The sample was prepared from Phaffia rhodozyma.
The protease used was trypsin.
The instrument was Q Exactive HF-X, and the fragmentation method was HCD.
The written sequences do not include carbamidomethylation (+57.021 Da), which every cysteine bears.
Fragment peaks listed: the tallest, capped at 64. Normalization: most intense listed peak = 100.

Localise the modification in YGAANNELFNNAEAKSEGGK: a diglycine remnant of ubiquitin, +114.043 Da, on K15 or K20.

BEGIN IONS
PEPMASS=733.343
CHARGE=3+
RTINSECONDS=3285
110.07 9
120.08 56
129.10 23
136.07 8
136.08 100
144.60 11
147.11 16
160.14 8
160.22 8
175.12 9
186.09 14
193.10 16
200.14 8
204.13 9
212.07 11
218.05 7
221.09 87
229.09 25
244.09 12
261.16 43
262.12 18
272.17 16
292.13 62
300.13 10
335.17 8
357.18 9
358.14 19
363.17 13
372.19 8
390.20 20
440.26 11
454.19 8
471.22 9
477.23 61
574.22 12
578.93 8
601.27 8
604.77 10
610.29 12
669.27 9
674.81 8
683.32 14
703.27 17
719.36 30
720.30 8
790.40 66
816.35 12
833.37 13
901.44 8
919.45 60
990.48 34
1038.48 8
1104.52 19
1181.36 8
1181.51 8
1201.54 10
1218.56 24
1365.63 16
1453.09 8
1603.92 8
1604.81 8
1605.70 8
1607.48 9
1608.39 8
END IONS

Assigned site K15: YGAANNELFNNAEAK(gg)SEGGK. y1 at 147.11, y4 at 390.20 and y5 at 477.23 can be matched with the modification on K15, but not with it on K20.

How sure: secure, 99%
Labelled peaks: 136.08 (Imm-Y); 221.09 (b2); 790.40 (y7); 292.13 (b3); 477.23 (y5); 919.45 (y8); 120.08 (Imm-F); 261.16 (y3); 990.48 (y9); 719.36 (y6); 229.09 (NN internal); 1218.56 (y11); 129.10 (y1-H2O); 390.20 (y4); 1104.52 (y10); 358.14 (NNE internal); 262.12 (FN internal); 703.27 (b7-NH3); 147.11 (y1); 1365.63 (y12); 193.10 (a2); 683.32 (y12^2); 186.09 (AN internal); 363.17 (b4); 833.37 (b8); 244.09 (NE internal); 816.35 (b8-NH3); 574.22 (b6-NH3); 1201.54 (y11-NH3); 300.13 (ANN internal); 357.18 (NEL internal); 204.13 (y2); 471.22 (NNEL internal); 335.17 (a4); 372.19 (y4-H2O); 674.81 (y12-NH3^2); 720.30 (b7); 901.44 (y8-H2O)